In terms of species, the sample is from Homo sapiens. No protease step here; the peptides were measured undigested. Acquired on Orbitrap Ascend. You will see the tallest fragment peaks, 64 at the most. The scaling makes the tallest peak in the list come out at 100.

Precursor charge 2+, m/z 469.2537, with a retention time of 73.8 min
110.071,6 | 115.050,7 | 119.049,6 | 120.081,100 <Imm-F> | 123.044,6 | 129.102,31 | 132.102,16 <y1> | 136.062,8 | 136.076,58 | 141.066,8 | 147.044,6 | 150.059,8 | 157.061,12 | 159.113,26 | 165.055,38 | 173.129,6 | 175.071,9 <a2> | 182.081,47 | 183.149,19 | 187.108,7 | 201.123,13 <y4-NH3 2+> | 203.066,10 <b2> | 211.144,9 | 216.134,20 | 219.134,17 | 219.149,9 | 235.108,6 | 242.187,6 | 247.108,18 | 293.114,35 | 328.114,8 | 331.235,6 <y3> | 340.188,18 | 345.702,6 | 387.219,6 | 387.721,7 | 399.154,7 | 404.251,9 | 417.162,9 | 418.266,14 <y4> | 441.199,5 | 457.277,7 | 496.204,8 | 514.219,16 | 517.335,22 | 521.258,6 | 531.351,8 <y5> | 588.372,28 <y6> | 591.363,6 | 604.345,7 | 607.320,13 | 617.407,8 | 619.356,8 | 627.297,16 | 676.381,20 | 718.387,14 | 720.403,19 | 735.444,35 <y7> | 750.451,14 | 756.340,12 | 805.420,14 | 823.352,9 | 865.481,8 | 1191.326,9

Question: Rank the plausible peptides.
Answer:
- SDFGLSKAL: 99%

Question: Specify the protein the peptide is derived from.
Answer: Tyrosine-protein kinase ZAP-70 (ZAP70, P43403), residues 478 to 486 (not unique: other genes encoding it, 1).